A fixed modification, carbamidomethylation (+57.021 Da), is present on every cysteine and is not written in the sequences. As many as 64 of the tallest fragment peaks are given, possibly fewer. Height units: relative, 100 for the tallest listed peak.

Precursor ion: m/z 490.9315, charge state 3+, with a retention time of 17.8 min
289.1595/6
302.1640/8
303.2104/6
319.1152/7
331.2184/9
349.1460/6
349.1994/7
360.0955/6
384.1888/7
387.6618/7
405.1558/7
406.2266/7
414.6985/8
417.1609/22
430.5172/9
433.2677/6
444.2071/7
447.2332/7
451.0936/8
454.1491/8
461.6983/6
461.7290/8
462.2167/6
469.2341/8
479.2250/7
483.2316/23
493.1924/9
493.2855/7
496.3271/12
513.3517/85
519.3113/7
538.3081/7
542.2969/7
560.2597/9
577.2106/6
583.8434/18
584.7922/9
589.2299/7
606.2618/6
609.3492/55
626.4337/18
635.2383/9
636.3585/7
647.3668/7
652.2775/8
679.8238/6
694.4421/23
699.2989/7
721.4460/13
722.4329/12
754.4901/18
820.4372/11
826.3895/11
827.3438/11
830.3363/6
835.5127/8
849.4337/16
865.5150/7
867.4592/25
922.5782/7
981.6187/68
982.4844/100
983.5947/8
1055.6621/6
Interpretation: CQQATQQLPLKR
Conf.: 0.99
Modifications: only the fixed ones
Matched intensity: 25%
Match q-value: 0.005
Residues whose order the peaks leave open: C1-Q3, P9-L10, K11-R12
Assignments:
* 303.2104 = y2+
* 513.3517 = y4+
* 626.4337 = y5+
* 754.4901 = y6+
* 983.5947 = y8+
* 417.1609 = b3+
* 589.2299 = b5+
* 496.3271 = y4-NH3+
* 865.5150 = y7-NH3+
* 433.2677 = y7-NH3++
* 519.3113 = y9-NH3++
* 647.3668 = y11-NH3++
* 699.2989 = b6-H2O+
* 827.3438 = b7-H2O+

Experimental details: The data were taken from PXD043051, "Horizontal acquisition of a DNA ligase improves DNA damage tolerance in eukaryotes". The sample is from Adineta vaga. Sample details: material: whole animal soluble protein extract. The sample was digested using trypsin. Instrument used: timsTOF Pro.